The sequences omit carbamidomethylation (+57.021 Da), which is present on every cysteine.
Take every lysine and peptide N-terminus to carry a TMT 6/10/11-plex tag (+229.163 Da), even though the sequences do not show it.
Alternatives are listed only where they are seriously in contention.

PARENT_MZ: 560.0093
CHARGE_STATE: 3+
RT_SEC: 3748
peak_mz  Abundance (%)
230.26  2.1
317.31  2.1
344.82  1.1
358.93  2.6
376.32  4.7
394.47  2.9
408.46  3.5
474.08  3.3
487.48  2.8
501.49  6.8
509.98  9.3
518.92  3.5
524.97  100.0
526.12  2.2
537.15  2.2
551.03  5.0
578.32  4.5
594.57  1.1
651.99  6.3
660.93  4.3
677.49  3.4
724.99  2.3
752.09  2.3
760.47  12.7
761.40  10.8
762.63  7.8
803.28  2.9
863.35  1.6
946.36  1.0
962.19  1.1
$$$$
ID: EKVWVSDK - 99%
Mods: only the fixed ones
Formula: C69[13C]12H131N14[15N]3O20
Explained intensity: 14%
Bond coverage: 4 of 7
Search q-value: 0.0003
Taxon: Homo sapiens
Explained peaks: 376.32 = y1, 408.46 = b3²⁺, 501.49 = b4²⁺, 551.03 = b5²⁺, 578.32 = y3, 677.49 = y4, 863.35 = y5

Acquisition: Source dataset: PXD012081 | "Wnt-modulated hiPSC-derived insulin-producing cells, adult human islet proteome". The sample was taken from Homo sapiens. Conditions of this sample: run type: fraction series; material: hiPSC-derived pancreatic endocrine cells and adult pancreatic islets (mixed in TMT pool); extract: basic pH reversed-phase peptide fraction. Cleaved with trypsin. The spectra come from Orbitrap Fusion, and fragmentation was by CID. Fragments were measured at unit resolution, so match them within 0.5 m/z.